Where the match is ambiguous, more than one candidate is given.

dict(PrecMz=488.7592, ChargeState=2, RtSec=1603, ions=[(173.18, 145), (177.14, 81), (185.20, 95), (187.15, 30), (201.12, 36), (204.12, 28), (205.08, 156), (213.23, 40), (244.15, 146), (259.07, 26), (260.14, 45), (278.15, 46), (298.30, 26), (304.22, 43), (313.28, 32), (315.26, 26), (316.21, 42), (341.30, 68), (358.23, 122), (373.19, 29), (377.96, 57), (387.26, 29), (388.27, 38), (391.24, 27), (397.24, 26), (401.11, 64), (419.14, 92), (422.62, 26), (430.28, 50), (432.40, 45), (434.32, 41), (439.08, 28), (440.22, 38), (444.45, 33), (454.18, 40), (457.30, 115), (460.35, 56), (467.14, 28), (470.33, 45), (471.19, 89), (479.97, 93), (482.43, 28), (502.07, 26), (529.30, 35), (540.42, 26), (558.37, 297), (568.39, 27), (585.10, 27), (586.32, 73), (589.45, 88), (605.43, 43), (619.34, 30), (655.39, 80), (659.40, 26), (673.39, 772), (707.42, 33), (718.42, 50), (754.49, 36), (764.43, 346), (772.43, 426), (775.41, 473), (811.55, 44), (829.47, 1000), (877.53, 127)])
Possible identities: {"FGVDTVNPK": "99%"}
Precursor mass error: +1.3 ppm | Matched intensity: 58% | Cleavages seen: 7 of 8 | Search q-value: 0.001 | Measured neutral mass: 975.504 Da
Matched peaks: 829.47 is y8; 673.39 is y6; 772.43 is y7; 558.37 is y5; 205.08 is b2; 244.15 is y2; 358.23 is y3; 457.30 is y4; 479.97 is precursor-H2O++; 419.14 is b4; 177.14 is a2; 655.39 is y6-H2O; 401.11 is b4-H2O; 811.55 is y8-H2O; 304.22 is b3; 440.22 is y4-NH3; 754.49 is y7-H2O; 619.34 is b6; 187.15 is b2-H2O; 391.24 is a4; 540.42 is y5-H2O

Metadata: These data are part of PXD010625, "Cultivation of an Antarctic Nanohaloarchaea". Sample conditions: run type: fraction series; organism: Candidatus Nanohaloarchaeum antarcticus with Halorubrum lacusprofundi (enrichment co-culture); material: cells (whole cell protein extract); extract: SDS-PAGE gel slice, in-gel trypsin digest; fraction: gel slice 175-315 kDa. The protein sample was treated with trypsin for digestion. Instrument for these spectra: Orbitrap Fusion Lumos. MS2 resolution: low (0.5 m/z tolerance).